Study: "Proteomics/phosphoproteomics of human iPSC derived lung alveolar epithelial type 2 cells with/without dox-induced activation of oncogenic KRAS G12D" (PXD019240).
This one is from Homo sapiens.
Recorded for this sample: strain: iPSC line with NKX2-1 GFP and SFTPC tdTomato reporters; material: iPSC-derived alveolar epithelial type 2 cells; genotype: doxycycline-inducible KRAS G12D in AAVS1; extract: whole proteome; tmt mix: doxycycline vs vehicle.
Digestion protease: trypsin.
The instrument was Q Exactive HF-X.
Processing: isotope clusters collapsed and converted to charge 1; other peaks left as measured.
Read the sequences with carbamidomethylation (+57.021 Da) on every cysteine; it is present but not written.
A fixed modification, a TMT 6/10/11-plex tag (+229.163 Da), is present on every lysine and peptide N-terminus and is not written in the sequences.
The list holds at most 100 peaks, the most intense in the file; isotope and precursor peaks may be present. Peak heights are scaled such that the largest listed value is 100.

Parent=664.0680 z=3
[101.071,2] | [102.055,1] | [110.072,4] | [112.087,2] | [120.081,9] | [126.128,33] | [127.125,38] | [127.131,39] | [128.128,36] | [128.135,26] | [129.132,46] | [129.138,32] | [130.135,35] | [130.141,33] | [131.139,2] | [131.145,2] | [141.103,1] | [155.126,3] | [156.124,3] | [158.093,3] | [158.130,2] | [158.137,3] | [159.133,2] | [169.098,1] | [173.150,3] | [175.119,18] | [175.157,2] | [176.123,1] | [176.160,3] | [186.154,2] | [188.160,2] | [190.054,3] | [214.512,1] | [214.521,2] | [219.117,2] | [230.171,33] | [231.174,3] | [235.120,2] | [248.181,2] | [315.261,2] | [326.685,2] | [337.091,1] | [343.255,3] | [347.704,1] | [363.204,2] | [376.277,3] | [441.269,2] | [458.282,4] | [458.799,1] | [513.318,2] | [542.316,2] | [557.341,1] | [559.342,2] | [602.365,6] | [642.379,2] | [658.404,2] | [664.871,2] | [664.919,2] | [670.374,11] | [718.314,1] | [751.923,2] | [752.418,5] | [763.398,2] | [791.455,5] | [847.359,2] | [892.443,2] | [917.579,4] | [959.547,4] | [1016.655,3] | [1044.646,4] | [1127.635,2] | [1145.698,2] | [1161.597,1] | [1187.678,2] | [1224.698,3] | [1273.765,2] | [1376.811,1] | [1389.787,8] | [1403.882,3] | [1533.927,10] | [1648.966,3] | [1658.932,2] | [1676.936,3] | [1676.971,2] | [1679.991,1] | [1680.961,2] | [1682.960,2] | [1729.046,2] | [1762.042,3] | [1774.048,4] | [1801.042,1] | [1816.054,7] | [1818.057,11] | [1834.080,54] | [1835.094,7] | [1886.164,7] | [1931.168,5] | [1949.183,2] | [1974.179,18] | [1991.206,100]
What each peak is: 102.06 is immonium E; 112.09 is immonium R-NH3; 126.13 is tag reporter; 127.13 is tag reporter; 127.13 is tag reporter; 128.13 is tag reporter; 128.14 is tag reporter; 129.13 is tag reporter; 129.14 is tag reporter; 130.14 is tag reporter; 130.14 is tag reporter; 131.14 is tag reporter; 131.15 is tag reporter; 158.09 is y_1-NH3; 175.12 is y_1; 176.12 is y_1+i; 230.17 is cleaved tag; 231.17 is cleaved tag+i; 315.26 is a_1; 343.26 is b_1; 458.28 is b_2; 658.40 is precursor-NH3(3+); 917.58 is y_6; 1187.68 is b_6; 1403.88 is y_8
Assignment: LDEKENLSAKR
Conf.: 0.90
Next best: none
Modifications: only the fixed ones
Elemental formula: C78[13C]12H155N20[15N]3O26
Error: -0.3 ppm
Bond coverage: 6 of 10
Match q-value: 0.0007
Protein: SUMO-activating enzyme subunit 2 (UBA2, Q9UBT2)
Position in protein: 614-624
Protein's organism: Homo sapiens
Measured neutral mass: 1989.182 Da
Stretches of unproven order: K4-E5, L7-K10